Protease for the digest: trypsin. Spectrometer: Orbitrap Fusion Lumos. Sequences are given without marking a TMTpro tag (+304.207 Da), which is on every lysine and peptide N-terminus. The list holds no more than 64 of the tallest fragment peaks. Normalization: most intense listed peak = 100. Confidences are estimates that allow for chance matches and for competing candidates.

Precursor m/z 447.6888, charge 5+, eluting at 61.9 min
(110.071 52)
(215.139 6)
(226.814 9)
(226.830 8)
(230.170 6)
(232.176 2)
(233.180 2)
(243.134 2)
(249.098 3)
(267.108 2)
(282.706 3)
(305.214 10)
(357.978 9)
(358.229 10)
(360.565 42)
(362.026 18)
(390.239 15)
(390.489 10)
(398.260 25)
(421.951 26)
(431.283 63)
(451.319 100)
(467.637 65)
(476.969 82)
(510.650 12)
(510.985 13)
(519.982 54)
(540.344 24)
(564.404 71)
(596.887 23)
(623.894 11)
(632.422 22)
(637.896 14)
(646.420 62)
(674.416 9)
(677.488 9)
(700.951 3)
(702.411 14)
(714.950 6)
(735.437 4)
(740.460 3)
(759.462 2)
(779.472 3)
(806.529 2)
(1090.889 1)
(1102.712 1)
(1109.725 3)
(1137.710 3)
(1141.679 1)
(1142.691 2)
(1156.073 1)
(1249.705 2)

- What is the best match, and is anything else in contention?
  KRADLVHEILK
ID confidence: almost certain, 99%
Other candidates: nothing close

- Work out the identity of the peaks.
  451.32 y1; 564.40 y2; 282.71 y2++; 677.49 y3; 806.53 y4; 540.34 b4++; 360.57 b4+++; 596.89 b5++; 398.26 b5+++; 646.42 b6++; 431.28 b6+++; 714.95 b7++; 476.97 b7+++; 779.47 b8++; 519.98 b8+++; 215.14 int(EI-CO); 243.13 int(EI); 249.10 int(HE-H2O); 267.11 int(HE); 110.07 immonium H; 305.21 intact tag

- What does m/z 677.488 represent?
  The ion observed at m/z 677.488 is y3. It represents the last 3 residues (ILK), charge 1+.

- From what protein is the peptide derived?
  ABC transporter, substrate binding protein (appA, Q6ML31), residues 508 to 518.

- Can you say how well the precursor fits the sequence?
  Error in ppm: -0.7 (calculated m/z 447.6891).

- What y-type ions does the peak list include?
  y1, y2, y3 and y4.